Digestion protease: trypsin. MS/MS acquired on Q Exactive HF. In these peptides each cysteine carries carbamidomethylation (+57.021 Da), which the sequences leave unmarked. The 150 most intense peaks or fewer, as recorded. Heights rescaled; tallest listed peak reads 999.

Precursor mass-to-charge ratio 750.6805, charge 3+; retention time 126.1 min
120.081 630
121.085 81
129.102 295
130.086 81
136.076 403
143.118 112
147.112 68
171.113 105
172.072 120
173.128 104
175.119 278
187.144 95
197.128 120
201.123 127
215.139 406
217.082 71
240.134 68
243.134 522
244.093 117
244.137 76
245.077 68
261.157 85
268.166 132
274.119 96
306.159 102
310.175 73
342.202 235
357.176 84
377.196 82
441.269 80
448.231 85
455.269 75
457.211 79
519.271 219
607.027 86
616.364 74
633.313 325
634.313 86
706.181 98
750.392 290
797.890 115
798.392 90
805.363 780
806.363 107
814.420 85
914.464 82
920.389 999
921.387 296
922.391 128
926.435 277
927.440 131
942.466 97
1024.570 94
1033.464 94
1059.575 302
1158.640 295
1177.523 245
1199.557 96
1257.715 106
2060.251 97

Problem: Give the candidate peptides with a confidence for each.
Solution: MPLIDGQGNFGSIDGDNAAAMR (prob. 99%)

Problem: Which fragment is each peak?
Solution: 175.119 [y1] | 306.159 [y2] | 377.196 [y3] | 448.231 [y4] | 519.271 [y5] | 633.313 [y6] | 805.363 [y8] | 920.389 [y9] | 1033.464 [y10] | 1177.523 [y12] | 455.269 [b4] | 926.435 [b9] | 1199.557 [b12-H2O] | 172.072 [int. GN] | 173.128 [int. SI-CO] | 201.123 [int. SI] | 274.119 [int. AAM] | 342.202 [int. LID] | 120.081 [imm(F)] | 121.085 [imm(F) iso1] | 634.313 [y6 iso1] | 806.363 [y8 iso1] | 921.387 [y9 iso1] | 922.391 [y9 iso2] | 927.440 [b9 iso1]

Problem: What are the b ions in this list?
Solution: b4 and b9.

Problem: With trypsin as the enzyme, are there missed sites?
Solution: No, none.